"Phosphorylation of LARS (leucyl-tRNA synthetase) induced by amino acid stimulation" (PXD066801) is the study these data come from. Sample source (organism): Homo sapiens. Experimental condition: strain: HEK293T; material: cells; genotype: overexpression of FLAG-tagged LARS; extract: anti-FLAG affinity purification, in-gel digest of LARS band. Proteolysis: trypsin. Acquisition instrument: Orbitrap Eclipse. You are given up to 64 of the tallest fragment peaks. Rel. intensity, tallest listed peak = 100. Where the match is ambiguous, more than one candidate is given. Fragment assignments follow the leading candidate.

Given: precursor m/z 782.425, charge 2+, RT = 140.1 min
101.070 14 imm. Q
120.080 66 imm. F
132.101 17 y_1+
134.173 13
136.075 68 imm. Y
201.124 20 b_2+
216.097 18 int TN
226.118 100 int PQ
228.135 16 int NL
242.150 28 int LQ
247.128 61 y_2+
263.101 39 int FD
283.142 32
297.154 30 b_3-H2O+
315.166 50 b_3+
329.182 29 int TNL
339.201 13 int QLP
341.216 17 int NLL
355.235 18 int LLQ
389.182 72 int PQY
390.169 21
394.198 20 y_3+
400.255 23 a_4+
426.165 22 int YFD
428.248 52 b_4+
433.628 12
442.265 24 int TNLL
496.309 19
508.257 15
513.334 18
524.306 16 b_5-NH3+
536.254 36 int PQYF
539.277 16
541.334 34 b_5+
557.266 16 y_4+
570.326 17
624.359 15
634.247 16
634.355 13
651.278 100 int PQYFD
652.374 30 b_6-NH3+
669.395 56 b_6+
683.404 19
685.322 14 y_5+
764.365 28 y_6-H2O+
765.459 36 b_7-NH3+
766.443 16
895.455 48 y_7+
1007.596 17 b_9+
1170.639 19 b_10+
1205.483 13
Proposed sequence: VTNLLQLPQYFDL
Probability correct: 0.90
Close rivals: VTNLLQPLQYFDL (prob. 0.10)
Two adjacent residues could be the other way round.
Modifications: none
Molecular formula: C74H114N16O21
Theoretical neutral mass: 1562.8344 Da
Intensity explained: 83%
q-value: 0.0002
Source protein: Cohesin subunit SA-2 (STAG2, Q8N3U4)
Residues: 585-597
Protein's organism: Homo sapiens
Neutral mass: 1562.835 Da
Specificity: one end was not made by the enzyme